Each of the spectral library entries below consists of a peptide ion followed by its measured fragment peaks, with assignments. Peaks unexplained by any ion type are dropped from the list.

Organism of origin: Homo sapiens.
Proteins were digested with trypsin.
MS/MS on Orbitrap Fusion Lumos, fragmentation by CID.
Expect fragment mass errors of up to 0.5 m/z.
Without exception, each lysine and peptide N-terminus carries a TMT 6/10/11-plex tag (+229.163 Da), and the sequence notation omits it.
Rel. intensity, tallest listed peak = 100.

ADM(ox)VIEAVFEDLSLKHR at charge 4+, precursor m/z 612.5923
388.31  21 <a2 or b5^2+>
391.97  3 <y4^2+>
435.40  6 <y5^2+>
452.73  28 <b6^2+ or y9-H2O^3+>
458.77  7 <y9^3+>
488.43  33 <b7^2+>
491.89  18 <y10^3+ or y6^2+>
537.97  11 <b8^2+>
549.36  16 <y7^2+>
558.34  8 <y12^3+>
563.36  16 <b3>
596.37  21 <y13^3+>
662.40  39 <b4>
663.42  8 <b4 isotope>
687.45  95 <y9^2+>
737.11  39 <y10^2+>
772.44  32 <y11^2+>
775.43  12 <b5>
828.12  6 <y12-H2O^2+>
833.64  4 <b13^2+>
837.14  100 <y12^2+>
893.83  8 <y13^2+>
904.50  5 <b6>
975.57  13 <b7>
976.57  4 <b7 isotope>
1074.54  5 <b8>
Certainty: very strong

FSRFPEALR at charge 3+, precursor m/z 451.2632
175.07  29 <y1>
293.16  31 <y5^2+>
310.75  92 <b3^2+>
359.31  43 <y3>
377.27  10 <b1>
384.36  19 <b4^2+>
433.16  20 <b5^2+>
464.17  15 <b2>
488.32  37 <y4 or y8^2+>
497.36  71 <b6^2+>
532.82  100 <b7^2+>
585.35  92 <y5>
586.35  10 <y5 isotope>
589.30  94 <b8^2+>
732.47  36 <y6>
750.43  21 <b4-NH3>
Certainty: very strong

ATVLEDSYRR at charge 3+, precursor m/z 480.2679
175.08  7 <y1>
291.26  100 <y4^2+>
348.75  40 <y5^2+>
402.20  7 <b2>
474.33  20 <precursor-H2O^3+>
501.36  30 <b3>
564.32  7 <y4-NH3>
569.89  6 <y9^2+>
614.32  17 <b4>
632.93  30 <b9^2+>
679.27  10 <y5-NH3>
743.37  20 <b5>
744.43  4 <b5 isotope>
808.34  7 <y6-NH3>
858.43  42 <b6>
859.46  11 <b6 isotope>
Certainty: very strong

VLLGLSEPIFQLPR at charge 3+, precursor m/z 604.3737
272.10  9 <y2>
385.24  10 <y3>
435.82  70 <y7^2+>
462.30  22 <b7-H2O^2+>
471.35  10 <b7^2+>
491.28  100 <y8-H2O^2+>
513.24  9 <y4>
576.34  21 <b9^2+>
612.40  12 <b4>
649.94  13 <b10^2+>
660.34  12 <y5>
725.44  23 <b5>
770.57  30 <b12^2+>
794.46  9 <b6-H2O>
870.43  73 <y7>
871.46  12 <y7 isotope>
941.49  46 <b7>
Certainty: very strong

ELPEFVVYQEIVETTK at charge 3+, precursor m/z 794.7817
376.23  68 <y1>
472.38  13 <b2>
477.33  33 <y2>
541.27  15 <a3>
578.37  30 <y3>
603.99  12 <b8^2+>
689.36  17 <y4-H2O>
707.33  23 <y4>
732.60  100 <b10^2+>
806.57  18 <y5>
838.64  75 <b12^2+>
845.42  13 <b5>
903.17  41 <b13^2+>
944.62  33 <b6>
945.58  13 <b6 isotope>
953.71  67 <b14^2+>
994.96  98 <b15-H2O^2+>
1003.90  17 <b15^2+ or y15-H2O^2+>
1043.56  16 <b7>
1048.54  44 <y7>
Certainty: very strong

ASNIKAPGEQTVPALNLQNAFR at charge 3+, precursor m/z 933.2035
486.89  10 <b5^2+>
522.39  17 <b6^2+>
664.08  19 <b9^2+ or y12-NH3^2+>
728.10  23 <b10^2+ or y13-NH3^2+>
769.61  20 <b11-H2O^2+>
778.71  56 <b11^2+>
819.19  31 <b12-H2O^2+>
827.97  55 <b12^2+>
862.47  8 <y7>
912.01  11 <b14^2+>
972.66  6 <b5>
1043.62  14 <b6>
1092.39  7 <y18^2+>
1126.58  5 <y10-NH3>
1143.62  100 <y10>
1144.60  55 <y10 isotope>
1242.79  7 <y11>
1243.70  5 <y11 isotope>
1249.40  6 <y21^2+>
1312.61  7 <b21^2+>
1343.75  7 <y12>
1344.71  6 <y12 isotope>
1471.83  7 <y13>
1754.89  8 <y16>
1755.92  6 <y16 isotope>
Certainty: very strong